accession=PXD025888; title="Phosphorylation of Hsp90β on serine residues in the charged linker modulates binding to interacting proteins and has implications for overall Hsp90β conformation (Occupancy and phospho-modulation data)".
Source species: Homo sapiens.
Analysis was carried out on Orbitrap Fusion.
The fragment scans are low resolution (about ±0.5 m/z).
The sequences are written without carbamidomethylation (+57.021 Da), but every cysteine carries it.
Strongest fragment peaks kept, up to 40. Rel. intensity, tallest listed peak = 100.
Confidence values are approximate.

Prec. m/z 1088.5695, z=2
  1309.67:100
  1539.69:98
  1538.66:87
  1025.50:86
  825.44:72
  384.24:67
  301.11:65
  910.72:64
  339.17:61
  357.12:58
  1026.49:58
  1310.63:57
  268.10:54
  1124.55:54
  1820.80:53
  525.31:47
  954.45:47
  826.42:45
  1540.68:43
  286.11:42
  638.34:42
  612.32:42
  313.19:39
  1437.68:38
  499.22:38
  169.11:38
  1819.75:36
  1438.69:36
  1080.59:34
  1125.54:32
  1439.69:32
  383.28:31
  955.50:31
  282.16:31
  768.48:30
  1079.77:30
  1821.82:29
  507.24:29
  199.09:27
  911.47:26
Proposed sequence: PTSAPAITQGQVAEGGVLDASAK(+8.01), probability 0.99
Theoretical neutral mass: 2175.1263 Da | Precursor mass error: -0.8 ppm | Share of listed intensity explained: 80% | Backbone bonds with an ion: 16 of 22 | Species: Homo sapiens | Measured neutral mass: 2175.124 Da | Stretches of unproven order: P1-T2, P5-A6, G10-Q11, G16-V17, S21-K23
Assigned peaks:
y14 1309.67
y16 isotope 1539.69
y16 1538.66
y11 1025.50
y9 825.44
y4 384.24
y19++ 910.72
b4-H2O 339.17
b4 357.12
y11 isotope 1026.49
y14 isotope 1310.63
b3-H2O 268.10
y12 1124.55
b6 525.31
y10 954.45
y9 isotope 826.42
b3 286.11
b7 638.34
y6 612.32
y3 313.19
y15 1437.68
y5 499.22
y19 1819.75
y15 isotope 1438.69
y12 isotope 1125.54
y10 isotope 955.50
y8 768.48
p-H2O++ 1079.77
b6-H2O 507.24
b2 199.09